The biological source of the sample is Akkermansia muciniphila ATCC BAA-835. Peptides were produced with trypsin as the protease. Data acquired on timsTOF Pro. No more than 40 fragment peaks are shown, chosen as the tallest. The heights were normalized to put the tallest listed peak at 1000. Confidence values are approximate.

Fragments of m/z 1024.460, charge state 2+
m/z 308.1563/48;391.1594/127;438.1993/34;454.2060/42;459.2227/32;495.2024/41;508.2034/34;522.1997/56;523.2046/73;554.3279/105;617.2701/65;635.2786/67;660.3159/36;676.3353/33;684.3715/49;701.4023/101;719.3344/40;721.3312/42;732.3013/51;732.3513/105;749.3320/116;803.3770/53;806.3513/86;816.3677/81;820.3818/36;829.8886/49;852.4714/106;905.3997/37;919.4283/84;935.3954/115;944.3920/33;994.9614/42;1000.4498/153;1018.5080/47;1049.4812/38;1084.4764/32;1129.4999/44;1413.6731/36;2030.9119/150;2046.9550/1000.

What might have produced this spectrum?
ENFMLNGIEPSAQYFC(+57.02)K - 98%

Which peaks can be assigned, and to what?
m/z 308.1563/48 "unknown";391.1594/127 "b3";438.1993/34 "unknown";454.2060/42 "y3";459.2227/32 "unknown";495.2024/41 "unknown";508.2034/34 "unknown";522.1997/56 "b4";523.2046/73 "unknown";554.3279/105 "unknown";617.2701/65 "y4";635.2786/67 "b5";660.3159/36 "unknown";676.3353/33 "unknown";684.3715/49 "unknown";701.4023/101 "unknown";719.3344/40 "unknown";721.3312/42 "a6";732.3013/51 "b6-NH3";732.3513/105 "unknown";749.3320/116 "b6";803.3770/53 "unknown";806.3513/86 "b7";816.3677/81 "y6";820.3818/36 "y14-H2O^2";829.8886/49 "unknown";852.4714/106 "unknown";905.3997/37 "unknown";919.4283/84 "b8";935.3954/115 "unknown";944.3920/33 "unknown";994.9614/42 "unknown";1000.4498/153 "y8";1018.5080/47 "unknown";1049.4812/38 "unknown";1084.4764/32 "unknown";1129.4999/44 "y9";1413.6731/36 "y12";2030.9119/150 "unknown";2046.9550/1000 "unknown".

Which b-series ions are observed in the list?
b3, b4, b5, b6, b7 and b8.